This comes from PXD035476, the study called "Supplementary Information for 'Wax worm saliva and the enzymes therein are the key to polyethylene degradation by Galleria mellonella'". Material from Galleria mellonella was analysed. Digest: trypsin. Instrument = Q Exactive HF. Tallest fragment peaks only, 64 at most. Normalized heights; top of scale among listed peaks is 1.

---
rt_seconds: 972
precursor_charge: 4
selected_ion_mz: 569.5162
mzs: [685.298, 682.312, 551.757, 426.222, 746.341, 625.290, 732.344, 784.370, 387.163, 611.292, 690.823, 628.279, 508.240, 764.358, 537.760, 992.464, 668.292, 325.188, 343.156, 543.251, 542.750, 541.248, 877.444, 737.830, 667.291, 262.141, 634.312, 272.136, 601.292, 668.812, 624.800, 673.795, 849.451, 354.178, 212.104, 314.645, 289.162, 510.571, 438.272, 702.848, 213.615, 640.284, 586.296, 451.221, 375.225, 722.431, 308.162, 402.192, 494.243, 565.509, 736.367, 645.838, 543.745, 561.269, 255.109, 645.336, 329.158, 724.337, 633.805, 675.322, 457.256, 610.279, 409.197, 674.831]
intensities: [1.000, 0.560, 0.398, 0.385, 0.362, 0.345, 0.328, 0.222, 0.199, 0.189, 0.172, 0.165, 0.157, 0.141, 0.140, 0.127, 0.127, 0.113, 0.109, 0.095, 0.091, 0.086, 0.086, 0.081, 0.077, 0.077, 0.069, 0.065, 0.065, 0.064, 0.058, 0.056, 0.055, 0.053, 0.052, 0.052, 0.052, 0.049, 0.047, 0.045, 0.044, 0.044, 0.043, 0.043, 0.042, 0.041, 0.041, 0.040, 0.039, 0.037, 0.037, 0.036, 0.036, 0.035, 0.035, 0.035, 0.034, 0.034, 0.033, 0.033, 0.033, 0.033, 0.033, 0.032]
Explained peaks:
289.162,y2
426.222,y3
213.615,y3++
541.248,y4
628.279,y5
314.645,y5++
685.298,y6
343.156,y6++
784.370,y7
272.136,b2
387.163,b3
329.158,b5++
451.221,b7++
508.240,b8++
551.757,b9++
625.290,b10++
682.312,b11++
746.341,b12++
409.197,y3-NH3
667.291,y6-H2O
255.109,b2-NH3
640.284,b5-NH3
542.750,b9-H2O++
673.795,b11-NH3++
737.830,b12-NH3++
543.251,b9-H2O++ iso1
Potential peptides:
- DRN[Deamidated]NRPFNSFNQVGSDHNR 80%
- DRNN[Deamidated]RPFNSFNQVGSDHNR 15%
Protein match: EGF-like domain-containing protein (LOC113523011, A0A6J3C0D9)
Residues: 584-602
Taxon: Galleria mellonella
Neutral mass: 2274.036 Da